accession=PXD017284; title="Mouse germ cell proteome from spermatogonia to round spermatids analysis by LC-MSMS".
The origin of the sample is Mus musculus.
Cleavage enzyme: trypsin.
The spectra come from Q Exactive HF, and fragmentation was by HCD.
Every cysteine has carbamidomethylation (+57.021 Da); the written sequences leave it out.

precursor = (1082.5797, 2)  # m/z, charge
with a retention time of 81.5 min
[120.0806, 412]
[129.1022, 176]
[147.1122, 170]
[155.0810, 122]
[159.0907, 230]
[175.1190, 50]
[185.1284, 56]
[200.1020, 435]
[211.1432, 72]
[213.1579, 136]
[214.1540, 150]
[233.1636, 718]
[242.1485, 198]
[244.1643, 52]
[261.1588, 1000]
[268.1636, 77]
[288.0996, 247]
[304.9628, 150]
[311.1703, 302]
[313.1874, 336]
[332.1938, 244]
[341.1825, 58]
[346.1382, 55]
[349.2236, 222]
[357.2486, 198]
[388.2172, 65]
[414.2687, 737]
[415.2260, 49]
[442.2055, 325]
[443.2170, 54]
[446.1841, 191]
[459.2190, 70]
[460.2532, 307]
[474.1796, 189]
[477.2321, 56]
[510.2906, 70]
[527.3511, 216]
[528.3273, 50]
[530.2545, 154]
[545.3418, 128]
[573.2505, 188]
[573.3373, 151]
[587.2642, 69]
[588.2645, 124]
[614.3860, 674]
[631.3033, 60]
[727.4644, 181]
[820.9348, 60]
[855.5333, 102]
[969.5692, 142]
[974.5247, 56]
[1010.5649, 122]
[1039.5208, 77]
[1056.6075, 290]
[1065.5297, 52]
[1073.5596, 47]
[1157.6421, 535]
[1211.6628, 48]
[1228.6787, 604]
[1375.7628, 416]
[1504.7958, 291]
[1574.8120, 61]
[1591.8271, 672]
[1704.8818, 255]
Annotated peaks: y1 +K 147.1122; y3 +PL 357.2486; y4 +G 414.2687; y5 +L 527.3511; y6 +S 614.3860; y7 +I 727.4644; y8 +Q 855.5333; y9 +N 969.5692; y10 +S 1056.6075; y11 +T 1157.6421; y12 +A 1228.6787; y13 +F 1375.7628; y14 +E 1504.7958; y15 +S 1591.8271; b2 +FL 261.1588; b3 +A 332.1938; b4 +Q 460.2532; b5 +L 573.3373; y1-H2O 129.1022; y12-NH3 1211.6628; y15-NH3 1574.8120; a2 233.1636; a5 545.3418; int(GP) 155.0810; int(LA) 185.1284; int(AQ) 200.1020; int(PL) 211.1432; int(QL-CO) 214.1540; int(QL) 242.1485; int(LGP) 268.1636; int(LAQ) 313.1874; int(LSEF) 477.2321; immonium F 120.0806
Shortlist:
1. FLAQLSEFATSNQISLGPLK	99%
Precursor error: -5.9 ppm
Explained intensity: 72%
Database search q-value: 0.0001
Residues whose order the peaks leave open: F1-L2, P18-L19